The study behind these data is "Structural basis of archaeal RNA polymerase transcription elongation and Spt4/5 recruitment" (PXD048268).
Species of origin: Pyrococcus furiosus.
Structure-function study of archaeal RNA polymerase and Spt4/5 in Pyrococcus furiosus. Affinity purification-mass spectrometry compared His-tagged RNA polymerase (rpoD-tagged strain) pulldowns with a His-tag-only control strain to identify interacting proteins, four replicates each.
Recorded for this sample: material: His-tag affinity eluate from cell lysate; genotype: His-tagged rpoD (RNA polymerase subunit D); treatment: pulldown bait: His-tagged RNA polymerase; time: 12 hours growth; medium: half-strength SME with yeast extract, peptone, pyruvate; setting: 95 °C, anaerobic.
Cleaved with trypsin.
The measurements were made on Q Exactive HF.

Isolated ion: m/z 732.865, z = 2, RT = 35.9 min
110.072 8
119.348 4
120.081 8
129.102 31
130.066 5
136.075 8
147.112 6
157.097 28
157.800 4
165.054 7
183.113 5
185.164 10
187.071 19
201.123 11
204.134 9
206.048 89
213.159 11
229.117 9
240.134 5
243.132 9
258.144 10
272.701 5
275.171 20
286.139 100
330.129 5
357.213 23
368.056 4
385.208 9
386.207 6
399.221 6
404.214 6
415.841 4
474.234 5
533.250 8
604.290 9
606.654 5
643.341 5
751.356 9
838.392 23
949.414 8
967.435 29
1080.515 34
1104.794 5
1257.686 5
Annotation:
147.112  y1 +K
204.134  y2 +G
275.171  y3 +A
404.214  y4 +E
533.250  y5 +E
604.290  y6 +A
751.356  y7 +F
838.392  y8 +S
967.435  y9 +E
1080.515  y10 +I
157.097  b2 +VG
286.139  b3 +E
385.208  b4 +V
386.207  y4-18
949.414  y9-18
129.102  a2
258.144  a3
357.213  a4
185.164  VI-28 internal
187.071  GE internal
201.123  EV-28 internal
213.159  VI internal
229.117  EV internal
243.132  IE internal
330.129  AEE internal
399.221  GEVI internal
120.081  immonium F
Peptide call: VGEVIESFAEEAGK (confidence 0.99)
Modifications: none | Monoisotopic mass: 1463.7144 Da | Backbone bonds with an ion: 12 of 13 | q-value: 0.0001 | Observed mass: 1463.715 Da